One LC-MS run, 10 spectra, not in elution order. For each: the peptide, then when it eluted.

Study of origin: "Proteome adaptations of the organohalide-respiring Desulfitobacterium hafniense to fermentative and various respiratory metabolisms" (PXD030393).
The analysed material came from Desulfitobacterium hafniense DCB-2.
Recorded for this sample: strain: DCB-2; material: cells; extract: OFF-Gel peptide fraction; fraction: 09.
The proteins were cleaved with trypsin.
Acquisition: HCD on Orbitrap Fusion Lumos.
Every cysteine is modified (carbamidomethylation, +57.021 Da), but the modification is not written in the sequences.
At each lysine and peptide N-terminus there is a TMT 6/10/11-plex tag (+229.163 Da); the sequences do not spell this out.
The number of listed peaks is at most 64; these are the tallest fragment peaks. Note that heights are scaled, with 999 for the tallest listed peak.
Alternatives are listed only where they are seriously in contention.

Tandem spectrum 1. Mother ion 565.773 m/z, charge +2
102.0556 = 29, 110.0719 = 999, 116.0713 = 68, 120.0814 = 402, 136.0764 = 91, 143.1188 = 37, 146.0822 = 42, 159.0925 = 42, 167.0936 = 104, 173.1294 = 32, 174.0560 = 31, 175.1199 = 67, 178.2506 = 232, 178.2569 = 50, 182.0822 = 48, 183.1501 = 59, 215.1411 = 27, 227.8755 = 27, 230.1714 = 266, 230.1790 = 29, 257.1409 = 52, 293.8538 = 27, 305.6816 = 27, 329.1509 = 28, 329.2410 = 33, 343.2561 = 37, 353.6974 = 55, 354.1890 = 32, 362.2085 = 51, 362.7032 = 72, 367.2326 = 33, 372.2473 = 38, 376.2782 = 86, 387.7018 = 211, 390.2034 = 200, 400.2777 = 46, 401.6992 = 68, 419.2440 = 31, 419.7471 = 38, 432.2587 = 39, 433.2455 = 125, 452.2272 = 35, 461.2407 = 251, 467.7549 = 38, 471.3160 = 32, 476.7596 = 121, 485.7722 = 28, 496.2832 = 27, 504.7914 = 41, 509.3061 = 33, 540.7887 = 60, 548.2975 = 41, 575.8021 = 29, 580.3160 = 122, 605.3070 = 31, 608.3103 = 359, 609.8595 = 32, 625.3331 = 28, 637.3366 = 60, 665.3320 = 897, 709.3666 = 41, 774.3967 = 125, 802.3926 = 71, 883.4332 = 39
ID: CAFGHFY
Assignment confidence: 0.95
Peaks accounted for: y1 (182.0822), y2 (329.1509), b1 (390.2034), b2 (461.2407), b3 (608.3103), b4 (665.3320), b5 (802.3926), b5 2+ (401.6992), a1 (362.2085), a2 (433.2455), a3 (580.3160), a4 (637.3366), a5 (774.3967), imm. H (110.0719), imm. F (120.0814), imm. Y (136.0764), tag ion (230.1714)
Recorded at 82.0 min

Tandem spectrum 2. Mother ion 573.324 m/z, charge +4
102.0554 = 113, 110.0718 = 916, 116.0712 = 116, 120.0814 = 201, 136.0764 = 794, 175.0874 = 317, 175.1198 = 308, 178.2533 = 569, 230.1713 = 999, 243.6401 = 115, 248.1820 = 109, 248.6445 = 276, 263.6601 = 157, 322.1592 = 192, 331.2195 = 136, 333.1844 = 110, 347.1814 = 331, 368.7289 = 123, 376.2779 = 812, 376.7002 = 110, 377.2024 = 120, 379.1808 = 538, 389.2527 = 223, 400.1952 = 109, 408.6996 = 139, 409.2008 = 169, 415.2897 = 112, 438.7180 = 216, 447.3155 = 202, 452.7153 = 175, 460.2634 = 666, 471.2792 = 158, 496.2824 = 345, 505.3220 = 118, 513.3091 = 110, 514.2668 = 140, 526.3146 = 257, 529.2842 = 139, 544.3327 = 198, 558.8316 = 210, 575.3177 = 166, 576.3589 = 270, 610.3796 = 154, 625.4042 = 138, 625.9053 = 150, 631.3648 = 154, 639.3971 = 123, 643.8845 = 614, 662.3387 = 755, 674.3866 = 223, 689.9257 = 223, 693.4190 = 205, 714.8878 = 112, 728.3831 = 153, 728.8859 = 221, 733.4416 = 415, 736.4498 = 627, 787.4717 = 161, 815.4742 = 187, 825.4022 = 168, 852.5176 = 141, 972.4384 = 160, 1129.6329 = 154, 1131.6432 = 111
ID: TEW[Oxidation]YSEGKVPLHTLR
Assignment confidence: 0.90
Peaks accounted for: y1 (175.1198), y3 (389.2527), y4 (526.3146), y4 2+ (263.6601), y5 (639.3971), y6 (736.4498), y6 2+ (368.7289), y9 2+ (625.4042), y10 2+ (689.9257), y11 2+ (733.4416), b1 (331.2195), b2 (460.2634), b3 (662.3387), b4 (825.4022), b8 2+ (728.3831), internal-EGK (544.3327), internal-SEGK (631.3648), imm. E (102.0554), imm. H (110.0718), imm. Y (136.0764), tag ion (230.1713), y9 2+ isotope (625.9053), b8 2+ isotope (728.8859)
Recorded at 78.9 min

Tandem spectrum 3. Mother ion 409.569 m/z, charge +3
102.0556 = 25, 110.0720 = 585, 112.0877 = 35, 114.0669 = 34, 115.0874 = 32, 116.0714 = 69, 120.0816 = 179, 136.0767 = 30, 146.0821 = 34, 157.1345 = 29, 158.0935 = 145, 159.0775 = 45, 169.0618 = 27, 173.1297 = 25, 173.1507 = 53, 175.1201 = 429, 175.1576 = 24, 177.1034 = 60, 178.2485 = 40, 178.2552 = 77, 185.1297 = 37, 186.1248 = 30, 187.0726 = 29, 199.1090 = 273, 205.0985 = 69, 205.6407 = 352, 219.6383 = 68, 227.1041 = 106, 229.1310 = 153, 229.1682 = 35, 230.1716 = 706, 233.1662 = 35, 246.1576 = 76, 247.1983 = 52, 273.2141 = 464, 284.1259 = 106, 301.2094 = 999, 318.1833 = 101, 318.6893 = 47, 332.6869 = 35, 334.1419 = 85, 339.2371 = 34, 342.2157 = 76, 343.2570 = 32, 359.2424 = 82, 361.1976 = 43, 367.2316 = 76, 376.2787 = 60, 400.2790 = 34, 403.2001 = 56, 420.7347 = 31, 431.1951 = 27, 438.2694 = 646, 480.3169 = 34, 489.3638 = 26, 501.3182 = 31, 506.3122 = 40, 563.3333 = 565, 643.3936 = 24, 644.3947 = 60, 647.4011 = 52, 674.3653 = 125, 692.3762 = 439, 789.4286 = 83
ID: AHPEGFLAR
Assignment confidence: 0.99
Peaks accounted for: y1 (175.1201), y2 (246.1576), y3 (359.2424), y4 (506.3122), y5 (563.3333), y6 (692.3762), y7 (789.4286), b1 (301.2094), b2 (438.2694), b2 2+ (219.6383), b4 2+ (332.6869), b5 2+ (361.1976), y1-NH3 (158.0935), y2-NH3 (229.1310), y3-NH3 (342.2157), y6-H2O (674.3653), a1 (273.2141), internal-LA-CO (157.1345), internal-EG-CO (159.0775), internal-EG-H2O (169.0618), internal-GF-CO (177.1034), internal-LA (185.1297), internal-EG (187.0726), internal-PE-CO (199.1090), internal-GF (205.0985), internal-PE (227.1041), internal-PEG (284.1259), internal-GFL (318.1833), internal-EGF (334.1419), internal-PEGF (431.1951), imm. E (102.0556), imm. H (110.0720), imm. R-NH3 (112.0877), imm. F (120.0816), tag ion (230.1716)
Recorded at 61.9 min

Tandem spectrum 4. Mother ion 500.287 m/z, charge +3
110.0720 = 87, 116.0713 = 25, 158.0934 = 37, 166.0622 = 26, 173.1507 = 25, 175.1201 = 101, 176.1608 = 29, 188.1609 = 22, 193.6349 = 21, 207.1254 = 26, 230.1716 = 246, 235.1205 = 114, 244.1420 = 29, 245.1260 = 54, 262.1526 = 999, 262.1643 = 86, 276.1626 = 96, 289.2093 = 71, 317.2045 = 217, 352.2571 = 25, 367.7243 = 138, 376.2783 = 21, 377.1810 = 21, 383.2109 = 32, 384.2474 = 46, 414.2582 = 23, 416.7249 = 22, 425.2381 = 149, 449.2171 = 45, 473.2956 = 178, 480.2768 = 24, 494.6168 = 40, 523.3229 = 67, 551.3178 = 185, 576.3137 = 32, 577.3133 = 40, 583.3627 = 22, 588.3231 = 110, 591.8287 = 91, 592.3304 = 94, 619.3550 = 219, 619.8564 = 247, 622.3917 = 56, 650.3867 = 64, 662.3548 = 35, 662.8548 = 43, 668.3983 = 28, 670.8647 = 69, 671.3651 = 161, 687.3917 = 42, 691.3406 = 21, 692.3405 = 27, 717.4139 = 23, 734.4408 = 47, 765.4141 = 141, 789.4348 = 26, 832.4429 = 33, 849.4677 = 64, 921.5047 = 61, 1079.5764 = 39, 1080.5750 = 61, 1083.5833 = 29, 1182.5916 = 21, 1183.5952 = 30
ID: SPHVN[Deamidated]KDSR
Assignment confidence: 0.99
Peaks accounted for: y1 (175.1201), y2 (262.1526), y3 (377.1810), y4 (734.4408), y4 2+ (367.7243), y5 (849.4677), y5 2+ (425.2381), y8 2+ (591.8287), b1 (317.2045), b2 (414.2582), b3 (551.3178), b3 2+ (276.1626), b4 (650.3867), b5 (765.4141), b5 2+ (383.2109), b7 2+ (619.3550), y1-NH3 (158.0934), y2-H2O (244.1420), y2-NH3 (245.1260), y4-NH3 (717.4139), y5-NH3 (832.4429), y5-NH3 2+ (416.7249), a1 (289.2093), a3 (523.3229), a4 (622.3917), prec-NH3 3+ (494.6168), internal-PH-CO (207.1254), internal-PH (235.1205), internal-PHVN[Deamidated] (449.2171), internal-N[Deamidated]K (473.2956), internal-N[Deamidated]KD (588.3231), internal-VN[Deamidated]KD (687.3917), internal-PHVN[Deamidated]KD (921.5047), imm. H (110.0720), tag ion (230.1716), y8 2+ isotope (592.3304), b7 2+ isotope (619.8564)
Recorded at 45.3 min

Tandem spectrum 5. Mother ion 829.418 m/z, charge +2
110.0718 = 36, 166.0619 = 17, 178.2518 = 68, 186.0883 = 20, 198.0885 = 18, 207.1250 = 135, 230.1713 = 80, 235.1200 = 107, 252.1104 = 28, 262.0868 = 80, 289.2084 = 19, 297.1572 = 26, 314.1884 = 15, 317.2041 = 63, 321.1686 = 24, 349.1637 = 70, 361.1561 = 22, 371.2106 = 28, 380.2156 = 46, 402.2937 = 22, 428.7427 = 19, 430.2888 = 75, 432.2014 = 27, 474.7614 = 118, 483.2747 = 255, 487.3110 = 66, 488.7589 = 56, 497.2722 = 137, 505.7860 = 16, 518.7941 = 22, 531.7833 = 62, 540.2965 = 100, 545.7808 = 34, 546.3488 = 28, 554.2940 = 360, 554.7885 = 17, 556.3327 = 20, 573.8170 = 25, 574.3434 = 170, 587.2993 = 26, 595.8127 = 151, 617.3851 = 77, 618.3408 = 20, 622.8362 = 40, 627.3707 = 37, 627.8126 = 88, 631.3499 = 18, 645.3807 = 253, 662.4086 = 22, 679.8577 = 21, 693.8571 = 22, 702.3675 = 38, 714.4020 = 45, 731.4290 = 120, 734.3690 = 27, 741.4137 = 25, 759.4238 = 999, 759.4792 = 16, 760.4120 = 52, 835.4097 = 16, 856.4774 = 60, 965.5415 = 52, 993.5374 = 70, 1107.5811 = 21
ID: SLGSANPHNM[Oxidation]VNAT
Assignment confidence: 0.99
Peaks accounted for: b1 (317.2041), b2 (430.2888), b3 (487.3110), b4 (574.3434), b5 (645.3807), b6 (759.4238), b7 (856.4774), b8 (993.5374), b8 2+ (497.2722), b9 (1107.5811), b9 2+ (554.2940), b10 2+ (627.8126), b12 2+ (734.3690), y8-CH4SO (835.4097), b4-H2O (556.3327), b5-H2O (627.3707), b6-H2O (741.4137), b8-NH3 2+ (488.7589), b9-NH3 2+ (545.7808), a1 (289.2084), a2 (402.2937), a4 (546.3488), a5 (617.3851), a6 (731.4290), a8 (965.5415), internal-AN (186.0883), internal-PH-CO (207.1250), internal-PH (235.1200), internal-HN (252.1104), internal-NM[Oxidation] (262.0868), internal-NPH (349.1637), internal-NM[Oxidation]V (361.1561), imm. H (110.0718), tag ion (230.1713)
Recorded at 56.6 min

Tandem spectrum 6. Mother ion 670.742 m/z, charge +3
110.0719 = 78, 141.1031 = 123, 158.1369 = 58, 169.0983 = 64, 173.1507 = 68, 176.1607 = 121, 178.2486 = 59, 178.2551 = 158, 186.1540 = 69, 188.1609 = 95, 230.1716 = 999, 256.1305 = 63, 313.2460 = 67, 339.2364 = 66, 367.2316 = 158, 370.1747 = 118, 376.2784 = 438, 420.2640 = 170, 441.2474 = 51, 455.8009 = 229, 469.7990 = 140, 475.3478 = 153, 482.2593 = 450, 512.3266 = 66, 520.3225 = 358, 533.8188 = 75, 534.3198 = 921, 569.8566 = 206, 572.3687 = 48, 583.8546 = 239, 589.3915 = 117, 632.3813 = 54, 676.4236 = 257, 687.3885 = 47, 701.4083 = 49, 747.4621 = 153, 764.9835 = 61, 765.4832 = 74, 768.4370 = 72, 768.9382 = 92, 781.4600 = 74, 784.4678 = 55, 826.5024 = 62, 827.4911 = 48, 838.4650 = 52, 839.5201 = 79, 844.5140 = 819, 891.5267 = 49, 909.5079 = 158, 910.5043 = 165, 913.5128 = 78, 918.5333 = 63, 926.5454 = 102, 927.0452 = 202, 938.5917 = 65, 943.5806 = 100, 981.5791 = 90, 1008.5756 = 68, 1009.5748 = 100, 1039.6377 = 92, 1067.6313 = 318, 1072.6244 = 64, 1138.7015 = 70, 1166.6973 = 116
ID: HDKVEVPASNVK
Assignment confidence: 0.99
Peaks accounted for: y1 (376.2784), y2 (475.3478), y3 (589.3915), y4 (676.4236), y5 (747.4621), y6 (844.5140), y7 (943.5806), y8 (1072.6244), y10 2+ (764.9835), b1 (367.2316), b2 (482.2593), b3 (839.5201), b3 2+ (420.2640), b4 (938.5917), b4 2+ (469.7990), b5 (1067.6313), b5 2+ (534.3198), b6 (1166.6973), b6 2+ (583.8546), b7 2+ (632.3813), b10 2+ (768.4370), y3-NH3 (572.3687), y6-H2O (826.5024), y6-NH3 (827.4911), a1 (339.2364), a5 (1039.6377), a6 (1138.7015), internal-PA-CO (141.1031), internal-PA (169.0983), internal-PAS (256.1305), internal-PASN (370.1747), internal-DKVE (701.4083), imm. H (110.0719), tag ion (230.1716), y10 2+ isotope (765.4832), b10 2+ isotope (768.9382)
Recorded at 63.0 min

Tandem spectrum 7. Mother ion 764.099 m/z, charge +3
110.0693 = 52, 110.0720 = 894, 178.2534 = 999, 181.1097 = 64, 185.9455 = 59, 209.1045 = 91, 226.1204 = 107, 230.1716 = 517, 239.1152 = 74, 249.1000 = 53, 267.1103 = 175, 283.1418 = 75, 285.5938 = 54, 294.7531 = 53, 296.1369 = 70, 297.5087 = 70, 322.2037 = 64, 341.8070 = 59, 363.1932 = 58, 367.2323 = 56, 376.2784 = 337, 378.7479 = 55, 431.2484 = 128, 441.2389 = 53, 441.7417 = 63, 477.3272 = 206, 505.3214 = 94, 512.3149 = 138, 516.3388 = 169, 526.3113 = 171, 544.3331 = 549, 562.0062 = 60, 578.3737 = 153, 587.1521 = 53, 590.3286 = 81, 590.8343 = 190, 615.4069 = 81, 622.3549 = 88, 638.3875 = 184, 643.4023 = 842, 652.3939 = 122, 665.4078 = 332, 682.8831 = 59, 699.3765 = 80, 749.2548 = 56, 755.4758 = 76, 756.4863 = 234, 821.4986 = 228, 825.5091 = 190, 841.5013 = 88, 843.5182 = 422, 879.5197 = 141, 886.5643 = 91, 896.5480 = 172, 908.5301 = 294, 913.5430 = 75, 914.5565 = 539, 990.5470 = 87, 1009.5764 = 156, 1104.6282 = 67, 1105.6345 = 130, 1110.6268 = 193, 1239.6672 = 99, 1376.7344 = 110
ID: SGGIVISAHETTSGVSTTK
Assignment confidence: 0.99
Peaks accounted for: y1 (376.2784), y2 (477.3272), y3 (578.3737), y4 (665.4078), y6 (821.4986), y7 (908.5301), y8 (1009.5764), y9 (1110.6268), y10 (1239.6672), y11 (1376.7344), b3 (431.2484), b4 (544.3331), b5 (643.4023), b6 (756.4863), b7 (843.5182), b8 (914.5565), b9 2+ (526.3113), b10 2+ (590.8343), b7-H2O (825.5091), b8-H2O (896.5480), b12-H2O 2+ (682.8831), a4 (516.3388), a5 (615.4069), a8 (886.5643), internal-AH-CO (181.1097), internal-AH (209.1045), internal-HE-CO (239.1152), internal-HE-H2O (249.1000), internal-HE (267.1103), internal-SAH (296.1369), imm. H (110.0720), tag ion (230.1716)
Recorded at 69.7 min

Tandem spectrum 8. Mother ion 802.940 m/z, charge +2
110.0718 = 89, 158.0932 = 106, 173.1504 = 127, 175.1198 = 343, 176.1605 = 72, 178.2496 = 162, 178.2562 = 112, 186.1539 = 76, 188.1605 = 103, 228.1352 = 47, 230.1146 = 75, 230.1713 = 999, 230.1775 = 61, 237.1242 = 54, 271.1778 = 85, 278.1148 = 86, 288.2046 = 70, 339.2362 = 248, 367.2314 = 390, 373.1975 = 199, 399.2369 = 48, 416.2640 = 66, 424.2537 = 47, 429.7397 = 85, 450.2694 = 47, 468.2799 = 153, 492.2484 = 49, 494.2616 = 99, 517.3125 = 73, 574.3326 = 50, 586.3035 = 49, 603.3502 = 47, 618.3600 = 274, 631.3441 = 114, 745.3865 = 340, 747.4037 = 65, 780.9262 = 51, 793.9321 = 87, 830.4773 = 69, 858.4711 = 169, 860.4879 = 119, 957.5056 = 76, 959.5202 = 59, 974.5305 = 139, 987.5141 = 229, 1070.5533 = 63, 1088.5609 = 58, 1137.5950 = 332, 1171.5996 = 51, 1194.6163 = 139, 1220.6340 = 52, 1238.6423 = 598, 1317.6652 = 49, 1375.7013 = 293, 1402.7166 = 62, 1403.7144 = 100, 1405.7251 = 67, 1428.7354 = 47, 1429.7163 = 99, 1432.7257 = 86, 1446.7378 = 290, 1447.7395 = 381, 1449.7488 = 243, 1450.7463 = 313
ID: HTYNLETTQIR
Assignment confidence: 0.99
Peaks accounted for: y1 (175.1198), y2 (288.2046), y3 (416.2640), y4 (517.3125), y5 (618.3600), y6 (747.4037), y7 (860.4879), y8 (974.5305), y9 (1137.5950), y10 (1238.6423), b1 (367.2314), b2 (468.2799), b3 (631.3441), b4 (745.3865), b5 (858.4711), b5 2+ (429.7397), b6 (987.5141), b6 2+ (494.2616), b7 (1088.5609), b9 (1317.6652), y1-NH3 (158.0932), y2-NH3 (271.1778), y3-NH3 (399.2369), y8-NH3 (957.5056), y10-H2O (1220.6340), b2-H2O (450.2694), b7-H2O (1070.5533), b8-H2O (1171.5996), b8-H2O 2+ (586.3035), a1 (339.2362), a3 (603.3502), a5 (830.4773), a6 (959.5202), prec-H2O 2+ (793.9321), internal-NL (228.1352), internal-TQ (230.1146), internal-YN (278.1148), internal-TYNL (492.2484), imm. H (110.0718), tag ion (230.1713)
Recorded at 62.4 min

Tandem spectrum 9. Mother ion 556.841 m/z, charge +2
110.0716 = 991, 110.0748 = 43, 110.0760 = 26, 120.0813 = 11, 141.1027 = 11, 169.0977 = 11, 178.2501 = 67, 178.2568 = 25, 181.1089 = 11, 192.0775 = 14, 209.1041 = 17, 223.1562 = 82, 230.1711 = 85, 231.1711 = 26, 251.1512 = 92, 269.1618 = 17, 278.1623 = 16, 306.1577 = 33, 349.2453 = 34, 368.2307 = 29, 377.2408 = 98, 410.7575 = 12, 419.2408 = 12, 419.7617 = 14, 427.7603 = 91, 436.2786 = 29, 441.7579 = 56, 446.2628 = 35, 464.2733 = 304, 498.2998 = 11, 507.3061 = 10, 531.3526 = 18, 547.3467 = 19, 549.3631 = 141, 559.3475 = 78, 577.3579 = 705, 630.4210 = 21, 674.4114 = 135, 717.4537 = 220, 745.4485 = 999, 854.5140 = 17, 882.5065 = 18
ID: FSIPAHLV
Assignment confidence: 0.99
Peaks accounted for: y2 (231.1711), y3 (368.2307), b1 (377.2408), b2 (464.2733), b3 (577.3579), b4 (674.4114), b5 (745.4485), b6 (882.5065), b6 2+ (441.7579), b7 2+ (498.2998), b2-H2O (446.2628), b3-H2O (559.3475), a1 (349.2453), a2 (436.2786), a3 (549.3631), a5 (717.4537), a6 (854.5140), internal-PA-CO (141.1027), internal-PA (169.0977), internal-AH-CO (181.1089), internal-AH (209.1041), internal-HL-CO (223.1562), internal-HL (251.1512), internal-PAH (306.1577), internal-IPAH (419.2408), imm. H (110.0716), imm. F (120.0813), tag ion (230.1711)
Recorded at 101.6 min

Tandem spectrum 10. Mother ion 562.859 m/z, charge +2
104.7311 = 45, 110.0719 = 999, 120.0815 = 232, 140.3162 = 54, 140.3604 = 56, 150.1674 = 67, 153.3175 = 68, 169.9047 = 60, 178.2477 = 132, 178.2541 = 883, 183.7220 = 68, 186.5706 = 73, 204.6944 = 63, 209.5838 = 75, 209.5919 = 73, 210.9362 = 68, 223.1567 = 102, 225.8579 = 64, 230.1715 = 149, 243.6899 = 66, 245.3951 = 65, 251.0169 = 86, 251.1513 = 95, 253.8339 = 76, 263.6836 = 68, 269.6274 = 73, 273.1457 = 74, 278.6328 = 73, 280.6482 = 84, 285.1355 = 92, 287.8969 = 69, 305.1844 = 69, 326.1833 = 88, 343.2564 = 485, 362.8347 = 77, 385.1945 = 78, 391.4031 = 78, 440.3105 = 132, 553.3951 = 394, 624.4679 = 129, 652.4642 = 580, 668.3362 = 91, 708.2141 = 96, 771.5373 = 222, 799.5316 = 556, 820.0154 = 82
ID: LPLVFHLG
Assignment confidence: 0.90
Peaks accounted for: y3 (326.1833), b1 (343.2564), b2 (440.3105), b3 (553.3951), b4 (652.4642), b5 (799.5316), a4 (624.4679), a5 (771.5373), internal-HL-CO (223.1567), internal-HL (251.1513), internal-FH (285.1355), imm. H (110.0719), imm. F (120.0815), tag ion (230.1715)
Recorded at 116.5 min